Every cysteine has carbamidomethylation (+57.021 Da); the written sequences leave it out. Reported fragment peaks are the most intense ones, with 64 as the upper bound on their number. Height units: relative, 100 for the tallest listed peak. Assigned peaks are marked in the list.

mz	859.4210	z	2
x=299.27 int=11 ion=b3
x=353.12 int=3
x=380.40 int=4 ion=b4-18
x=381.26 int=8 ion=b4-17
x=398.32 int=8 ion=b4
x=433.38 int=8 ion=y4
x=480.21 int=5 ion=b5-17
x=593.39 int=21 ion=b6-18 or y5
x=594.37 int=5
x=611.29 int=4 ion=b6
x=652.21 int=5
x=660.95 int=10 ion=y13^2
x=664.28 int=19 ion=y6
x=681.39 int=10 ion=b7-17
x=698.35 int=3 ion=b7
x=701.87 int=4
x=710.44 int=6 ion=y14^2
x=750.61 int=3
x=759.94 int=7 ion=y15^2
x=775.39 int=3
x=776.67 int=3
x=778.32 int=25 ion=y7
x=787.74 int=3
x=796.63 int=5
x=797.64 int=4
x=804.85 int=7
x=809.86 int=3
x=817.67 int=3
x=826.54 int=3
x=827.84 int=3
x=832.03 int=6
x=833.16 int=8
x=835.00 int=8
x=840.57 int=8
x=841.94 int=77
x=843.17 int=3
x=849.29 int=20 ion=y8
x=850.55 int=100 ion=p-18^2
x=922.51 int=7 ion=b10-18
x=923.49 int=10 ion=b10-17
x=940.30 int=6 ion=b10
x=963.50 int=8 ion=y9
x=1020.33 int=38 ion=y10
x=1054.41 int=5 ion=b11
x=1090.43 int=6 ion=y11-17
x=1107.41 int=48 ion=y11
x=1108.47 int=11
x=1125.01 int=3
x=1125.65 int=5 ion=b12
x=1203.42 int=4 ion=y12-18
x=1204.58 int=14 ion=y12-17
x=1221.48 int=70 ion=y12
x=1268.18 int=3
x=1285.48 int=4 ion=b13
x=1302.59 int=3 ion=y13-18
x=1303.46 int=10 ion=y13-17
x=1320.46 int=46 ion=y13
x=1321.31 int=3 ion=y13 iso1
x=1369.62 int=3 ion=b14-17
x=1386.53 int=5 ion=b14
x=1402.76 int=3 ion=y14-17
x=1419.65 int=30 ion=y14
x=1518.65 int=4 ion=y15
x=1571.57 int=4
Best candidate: QAVVVNSGNANACTGQK (prob. 99%)
Modified residues: only the fixed ones | Elemental formula: C68H116N24O26S | Intensity explained: 76% | Bond coverage: 13 of 16 | Taxon: Acetobacterium wieringae

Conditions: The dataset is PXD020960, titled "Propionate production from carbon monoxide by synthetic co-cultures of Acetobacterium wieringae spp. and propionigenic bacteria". The study's record names Acetobacterium wieringae and Anaerotignum neopropionicum DSM 3847. Experimental condition: strain: Acetobacterium wieringae strain JM + Anaerotignum neopropionicum DSM 3847; material: cell pellet; treatment: carbon monoxide with 20 mM acetate; medium: basal medium with 1 mM formate, 0.1 g/L yeast extract, 20 mM acetate, CO/N2/CO2 (50:30:20) headspace; time: day 15; extract: SDS lysate, in-gel trypsin digest; fraction: gel slice 2. The protein sample was treated with trypsin for digestion. Acquisition details: instrument LTQ Orbitrap, fragmentation CID. Fragment masses are of low resolution, good to about 0.5 m/z.